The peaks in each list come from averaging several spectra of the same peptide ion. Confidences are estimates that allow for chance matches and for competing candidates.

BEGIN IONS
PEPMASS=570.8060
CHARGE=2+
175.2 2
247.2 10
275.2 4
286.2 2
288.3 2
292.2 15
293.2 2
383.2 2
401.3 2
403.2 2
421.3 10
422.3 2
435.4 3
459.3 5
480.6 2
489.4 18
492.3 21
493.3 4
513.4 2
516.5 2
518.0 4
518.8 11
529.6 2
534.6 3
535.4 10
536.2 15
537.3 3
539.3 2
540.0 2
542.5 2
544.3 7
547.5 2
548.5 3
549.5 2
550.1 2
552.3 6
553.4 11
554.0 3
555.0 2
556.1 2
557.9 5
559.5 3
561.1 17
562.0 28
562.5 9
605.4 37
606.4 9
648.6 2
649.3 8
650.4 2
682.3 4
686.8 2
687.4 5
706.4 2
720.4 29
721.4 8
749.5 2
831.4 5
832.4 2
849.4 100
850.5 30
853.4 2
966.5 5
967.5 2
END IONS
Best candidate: YKEDLGFIR (0.99)
Mods: none | Molecular formula: C53H81N13O15 | Calculated mass: 1139.5975 Da | Intensity explained: 69% | Bond coverage: 8 of 8 | Protein match: Probable ADP-ribosylation factor-binding protein C25H2.16c (SPBC25H2.16c, P87157) | Protein positions: 129-137 | Protein's organism: Schizosaccharomyces pombe
Interpreted peaks:
- 275.2: b2-NH3
- 288.3: y2
- 292.2: b2
- 403.2: b3-H2O
- 421.3: b3
- 422.3: b3 iso1
- 435.4: y3
- 489.4: y8 2+
- 492.3: y4
- 493.3: y4 iso1
- 536.2: b4
- 537.3: b4 iso1
- 562.0: parent-H2O 2+
- 605.4: y5
- 606.4: y5 iso1
- 649.3: b5
- 650.4: b5 iso1
- 720.4: y6
- 721.4: y6 iso1
- 831.4: y7-H2O
- 849.4: y7
- 850.5: y7 iso1
- 853.4: b7
- 966.5: b8
- 967.5: b8 iso1

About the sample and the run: The biological source of the sample is Schizosaccharomyces pombe. Fragmentation used: CID. MS2 resolution: low (0.5 m/z tolerance).